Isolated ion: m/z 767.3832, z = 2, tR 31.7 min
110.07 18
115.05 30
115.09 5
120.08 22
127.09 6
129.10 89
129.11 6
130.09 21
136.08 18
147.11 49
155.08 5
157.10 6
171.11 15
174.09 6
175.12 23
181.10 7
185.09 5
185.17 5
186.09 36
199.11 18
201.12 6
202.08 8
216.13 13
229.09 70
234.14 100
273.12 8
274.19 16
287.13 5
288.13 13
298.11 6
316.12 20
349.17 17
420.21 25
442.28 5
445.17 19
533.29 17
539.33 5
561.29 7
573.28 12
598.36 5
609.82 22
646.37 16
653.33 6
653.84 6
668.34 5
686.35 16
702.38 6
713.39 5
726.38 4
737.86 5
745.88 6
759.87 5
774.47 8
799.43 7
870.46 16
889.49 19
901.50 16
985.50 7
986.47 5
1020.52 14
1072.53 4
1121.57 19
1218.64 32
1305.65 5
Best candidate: [+43.0058]-ANSPTMDKLLADSK
Certainty: 99%
Close rivals: none found
Modifications: carbamylation on the N-terminus; Calculated monoisotopic mass: 1532.7505 Da; Precursor mass error: +0.9 ppm; Share of listed intensity explained: 71%; Protein match: Formin-like protein 1 (FMNL1, O95466); Residues: 948-961
Annotation:
110.07 18 n/a
115.05 30 b1
115.09 5 n/a
120.08 22 n/a
127.09 6 n/a
129.10 89 y1-H2O
129.11 6 n/a
130.09 21 y1-NH3
136.08 18 n/a
147.11 49 y1
155.08 5 n/a
157.10 6 internal SP-CO
171.11 15 internal PT-CO
174.09 6 internal NS-CO
175.12 23 n/a
181.10 7 internal PT-H2O
185.09 5 internal SP
185.17 5 n/a
186.09 36 n/a
199.11 18 internal PT
201.12 6 n/a
202.08 8 internal NS
216.13 13 y2-H2O
229.09 70 b2
234.14 100 y2
273.12 8 n/a
274.19 16 n/a
287.13 5 n/a
288.13 13 a3
298.11 6 b3-H2O
316.12 20 b3
349.17 17 y3
420.21 25 y4
442.28 5 n/a
445.17 19 internal PTMD
533.29 17 y5
539.33 5 n/a
561.29 7 y10(2+)
573.28 12 n/a
598.36 5 n/a
609.82 22 y11(2+)
646.37 16 y6
653.33 6 y12(2+)
653.84 6 y12(2+) isotope
668.34 5 n/a
686.35 16 internal PTMDKL
702.38 6 n/a
713.39 5 n/a
726.38 4 n/a
737.86 5 n/a
745.88 6 n/a
759.87 5 n/a
774.47 8 y7
799.43 7 n/a
870.46 16 n/a
889.49 19 y8
901.50 16 n/a
985.50 7 n/a
986.47 5 n/a
1020.52 14 y9
1072.53 4 n/a
1121.57 19 y10
1218.64 32 y11
1305.65 5 y12

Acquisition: Organism(s): Homo sapiens. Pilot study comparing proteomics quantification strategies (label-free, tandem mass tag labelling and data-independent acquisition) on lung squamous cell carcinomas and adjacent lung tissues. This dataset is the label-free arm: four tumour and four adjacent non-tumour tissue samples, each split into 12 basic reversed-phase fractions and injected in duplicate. Conditions of this sample: material: lung tissue; clinical group: lung squamous cell carcinoma tumor; method: label-free LC-MS/MS, Q Exactive, basic reversed-phase fractionation; fraction: bRPLC fraction 12. The protein sample was treated with trypsin for digestion. The technique used to fragment the peptides was HCD.